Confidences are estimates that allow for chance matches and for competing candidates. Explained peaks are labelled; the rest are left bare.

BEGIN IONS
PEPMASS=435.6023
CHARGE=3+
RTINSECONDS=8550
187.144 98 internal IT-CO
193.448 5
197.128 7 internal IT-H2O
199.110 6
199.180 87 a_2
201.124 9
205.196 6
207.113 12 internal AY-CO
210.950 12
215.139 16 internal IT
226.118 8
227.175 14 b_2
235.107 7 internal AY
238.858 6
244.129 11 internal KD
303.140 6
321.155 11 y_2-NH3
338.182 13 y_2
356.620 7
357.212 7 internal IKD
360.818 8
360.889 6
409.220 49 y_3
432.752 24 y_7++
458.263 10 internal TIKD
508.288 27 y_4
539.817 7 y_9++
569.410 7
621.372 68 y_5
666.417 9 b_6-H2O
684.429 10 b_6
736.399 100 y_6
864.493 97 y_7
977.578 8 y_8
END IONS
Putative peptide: LITIKDLVAYR
Conf.: almost certain
Next best: nothing close
Mods: none; Chemical formula: C61H105N15O16; Calculated mass: 1303.7864 Da; Mass error: -1.0 ppm; Intensity explained: 89%; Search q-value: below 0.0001; Source protein: Riboflavin biosynthesis protein RibBA (ribBA, Q8KC35); Position in protein: 194-204; Precursor neutral mass: 1303.785 Da; Order not shown by the fragments: Y10-R11

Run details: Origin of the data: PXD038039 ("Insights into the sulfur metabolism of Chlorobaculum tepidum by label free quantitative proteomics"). The sample was obtained from Chlorobaculum tepidum TLS. Experimental condition: material: whole cell lysate; time: 40 hours post incubation. Protease: trypsin. The fragmentation method was HCD.